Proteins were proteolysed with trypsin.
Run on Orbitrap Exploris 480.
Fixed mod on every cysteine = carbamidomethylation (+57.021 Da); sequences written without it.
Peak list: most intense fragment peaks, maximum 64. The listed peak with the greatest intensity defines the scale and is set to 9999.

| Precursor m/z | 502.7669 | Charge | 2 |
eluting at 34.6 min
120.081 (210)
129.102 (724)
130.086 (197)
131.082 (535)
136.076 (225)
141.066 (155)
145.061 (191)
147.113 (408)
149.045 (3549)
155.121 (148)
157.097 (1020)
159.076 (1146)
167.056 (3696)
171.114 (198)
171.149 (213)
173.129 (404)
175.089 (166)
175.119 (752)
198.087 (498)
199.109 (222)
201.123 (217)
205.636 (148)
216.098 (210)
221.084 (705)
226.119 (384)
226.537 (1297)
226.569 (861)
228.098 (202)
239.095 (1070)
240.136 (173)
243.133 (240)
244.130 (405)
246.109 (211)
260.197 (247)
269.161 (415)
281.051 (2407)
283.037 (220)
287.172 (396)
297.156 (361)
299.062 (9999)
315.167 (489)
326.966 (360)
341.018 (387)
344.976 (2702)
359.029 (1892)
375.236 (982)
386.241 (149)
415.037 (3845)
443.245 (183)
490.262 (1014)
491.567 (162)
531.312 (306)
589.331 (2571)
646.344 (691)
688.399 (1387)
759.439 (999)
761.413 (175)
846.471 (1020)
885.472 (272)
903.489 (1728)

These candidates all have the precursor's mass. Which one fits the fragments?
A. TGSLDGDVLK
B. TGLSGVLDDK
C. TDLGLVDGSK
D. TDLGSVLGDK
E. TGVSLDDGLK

The answer is A. Matched b and y ions per candidate: 9 for A, 5 for B, 2 for C, 3 for D and 5 for E.

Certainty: 99%
Annotation: 129.10 -> y1-H2O | 130.09 -> y1-NH3 | 131.08 -> a2 | 141.07 -> b2-H2O | 147.11 -> y1 | 159.08 -> b2 | 228.10 -> b3-H2O | 246.11 -> b3 | 260.20 -> y2 | 315.17 -> y6-NH3++ | 443.25 -> y9-H2O++ | 531.31 -> y5 | 646.34 -> y6 | 759.44 -> y7 | 846.47 -> y8 | 885.47 -> y9-H2O | 903.49 -> y9
Likely interfering peptide: VGSAVVDSLR/2 at m/z 501.78, with 157.10 -> b2 | 175.12 -> y1 | 244.13 -> b3 | 375.24 -> y3 | 490.26 -> y4 | 589.33 -> y5 | 688.40 -> y6